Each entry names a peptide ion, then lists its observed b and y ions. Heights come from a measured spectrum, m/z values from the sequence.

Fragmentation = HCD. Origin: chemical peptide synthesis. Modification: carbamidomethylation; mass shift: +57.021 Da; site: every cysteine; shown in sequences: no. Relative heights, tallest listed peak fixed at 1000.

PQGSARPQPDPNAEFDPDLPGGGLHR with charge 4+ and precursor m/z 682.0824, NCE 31
* (175.119 68) [y1+]
* (226.119 145) [b2+]
* (283.140 47) [b3+]
* (312.178 19) [y2+]
* (347.193 583) [y7++]
* (403.735 57) [y8++]
* (411.714 25) [b8++]
* (482.283 20) [y4+]
* (509.775 183) [y10++]
* (517.754 111) [b10++]
* (539.305 54) [y5+]
* (566.281 21) [b11++]
* (596.326 223) [y6+]
* (623.302 165) [b12++]
* (640.823 21) [y12++]
* (658.821 188) [b13++]
* (693.379 1000) [y7+]
* (723.342 278) [b14++]
* (796.876 37) [b15++]
* (797.884 23) [y15++]
* (806.463 89) [y8+]
* (822.422 69) [b8+]
* (854.390 279) [b16++]
* (921.490 55) [y9+]
* (960.430 141) [b18++]
* (1018.543 146) [y10+]
* (1034.501 152) [b10+]
* (1133.570 37) [y11+]

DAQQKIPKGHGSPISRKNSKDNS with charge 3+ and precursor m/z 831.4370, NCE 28
* (187.071 44) [b2+]
* (315.130 87) [b3+]
* (443.188 104) [b4+]
* (552.301 54) [b10++]
* (571.283 55) [b5+]
* (623.331 61) [y11++]
* (624.328 67) [b12++]
* (684.367 419) [b6+]
* (695.358 96) [y13++]
* (763.887 33) [y14++]
* (904.972 1000) [y17++]
* (909.515 44) [b8+]
* (961.514 385) [y18++]
* (1025.561 268) [y19++]
* (1089.591 157) [y20++]
* (1137.109 53) [b21++]

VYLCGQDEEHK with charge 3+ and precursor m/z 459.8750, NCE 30
* (147.113 122) [y1+]
* (263.139 314) [b2+]
* (284.172 209) [y2+]
* (329.146 18) [y5++]
* (376.223 24) [b3+]
* (413.214 79) [y3+]
* (421.686 86) [y7++]
* (501.701 930) [y8++]
* (542.257 138) [y4+]
* (558.243 550) [y9++]
* (639.775 214) [y10++]
* (657.284 284) [y5+]
* (785.342 84) [y6+]
* (842.364 1000) [y7+]
* (1002.395 622) [y8+]
* (1115.479 38) [y9+]

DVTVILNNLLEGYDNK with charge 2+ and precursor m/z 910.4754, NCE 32
* (147.113 82) [y1+]
* (215.103 479) [b2+]
* (261.156 356) [y2+]
* (316.150 1000) [b3+]
* (376.183 340) [y3+]
* (415.219 734) [b4+]
* (528.303 377) [b5+]
* (539.246 106) [y4+]
* (596.267 836) [y5+]
* (725.310 448) [y6+]
* (838.394 420) [y7+]
* (951.478 260) [y8+]
* (1065.521 194) [y9+]
* (1179.564 640) [y10+]
* (1292.648 671) [y11+]
* (1405.732 429) [y12+]

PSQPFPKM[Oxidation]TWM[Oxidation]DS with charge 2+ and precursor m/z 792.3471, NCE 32
* (185.092 253) [b2+]
* (221.077 126) [y2+]
* (313.151 1000) [b3+]
* (368.112 460) [y3+]
* (410.203 206) [b4+]
* (514.215 65) [y8++]
* (554.192 94) [y4+]
* (557.272 417) [b5+]
* (587.749 27) [y9++]
* (636.275 166) [y10++]
* (682.312 21) [b11++]
* (739.826 39) [b12++]
* (782.420 77) [b7+]
* (802.275 67) [y6+]
* (930.370 69) [y7+]
* (1027.422 878) [y8+]
* (1030.503 97) [b9+]
* (1174.491 109) [y9+]
* (1216.582 109) [b10+]
* (1271.543 719) [y10+]
* (1486.634 25) [y12+]

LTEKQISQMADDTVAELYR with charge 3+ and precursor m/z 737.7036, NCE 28
* (175.119 107) [y1+]
* (215.139 126) [b2+]
* (338.182 98) [y2+]
* (344.182 27) [b3+]
* (451.266 170) [y3+]
* (464.759 135) [b8++]
* (472.277 31) [b4+]
* (530.279 74) [b9++]
* (565.797 44) [b10++]
* (580.309 249) [y4+]
* (600.335 93) [b5+]
* (623.311 32) [b11++]
* (651.346 1000) [y5+]
* (680.824 66) [b12++]
* (706.330 34) [y12++]
* (713.419 214) [b6+]
* (731.348 133) [b13++]
* (750.414 378) [y6+]
* (800.451 105) [b7+]
* (851.462 273) [y7+]
* (928.510 293) [b8+]
* (934.465 30) [y16++]
* (966.489 271) [y8+]
* (998.986 55) [y17++]
* (1049.510 73) [y18++]
* (1059.550 84) [b9+]
* (1081.516 588) [y9+]
* (1130.587 45) [b10+]
* (1152.553 315) [y10+]
* (1245.614 57) [b11+]
* (1283.594 126) [y11+]
* (1360.641 43) [b12+]
* (1411.652 35) [y12+]

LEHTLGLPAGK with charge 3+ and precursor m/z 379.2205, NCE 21
* (147.113 71) [y1+]
* (186.616 747) [y4++]
* (204.134 82) [y2+]
* (275.171 121) [y3+]
* (326.177 57) [b6++]
* (372.224 1000) [y4+]
* (382.719 49) [b7++]
* (481.241 43) [b4+]
* (485.308 39) [y5+]
* (511.785 164) [y10++]
* (542.330 164) [y6+]
* (651.346 546) [b6+]
* (764.430 164) [b7+]

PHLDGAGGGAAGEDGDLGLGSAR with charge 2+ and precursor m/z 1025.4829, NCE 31
* (175.119 76) [y1+]
* (235.119 1000) [b2+]
* (246.156 17) [y2+]
* (333.188 22) [y3+]
* (348.203 147) [b3+]
* (390.210 111) [y4+]
* (463.230 312) [b4+]
* (503.294 31) [y5+]
* (520.251 56) [b5+]
* (560.315 100) [y6+]
* (591.289 194) [b6+]
* (648.310 79) [b7+]
* (673.399 446) [y7+]
* (705.331 53) [b8+]
* (762.353 57) [b9+]
* (833.390 116) [b10+]
* (845.448 413) [y9+]
* (904.427 126) [b11+]
* (908.427 26) [y21++]
* (960.474 109) [y10+]
* (961.449 43) [b12+]
* (976.956 513) [y22++]
* (1089.517 40) [y11+]
* (1090.491 49) [b13+]
* (1146.539 200) [y12+]
* (1205.518 117) [b14+]
* (1217.576 149) [y13+]
* (1288.613 74) [y14+]
* (1345.634 96) [y15+]
* (1377.567 108) [b16+]
* (1402.656 130) [y16+]
* (1459.677 291) [y17+]
* (1490.651 20) [b17+]
* (1530.714 75) [y18+]
* (1587.736 318) [y19+]
* (1660.756 25) [b19+]
* (1702.763 250) [y20+]
* (1815.847 164) [y21+]

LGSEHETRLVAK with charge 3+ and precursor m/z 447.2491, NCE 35
* (147.113 363) [y1+]
* (159.113 48) [y3++]
* (171.113 231) [b2+]
* (218.150 184) [y2+]
* (258.145 46) [b3+]
* (344.229 61) [y6++]
* (455.723 285) [b8++]
* (477.280 506) [y8++]
* (512.265 158) [b9++]
* (541.801 84) [y9++]
* (585.317 324) [y10++]
* (613.828 1000) [y11++]
* (687.451 137) [y6+]
* (816.494 172) [y7+]
* (953.553 50) [y8+]

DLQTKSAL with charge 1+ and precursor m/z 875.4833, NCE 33
* (229.118 737) [b2+]
* (357.177 1000) [b3+]
* (418.266 759) [y4+]
* (458.225 780) [b4+]
* (519.314 438) [y5+]
* (586.320 111) [b5+]
* (647.372 104) [y6+]
* (673.352 736) [b6+]
* (744.389 259) [b7+]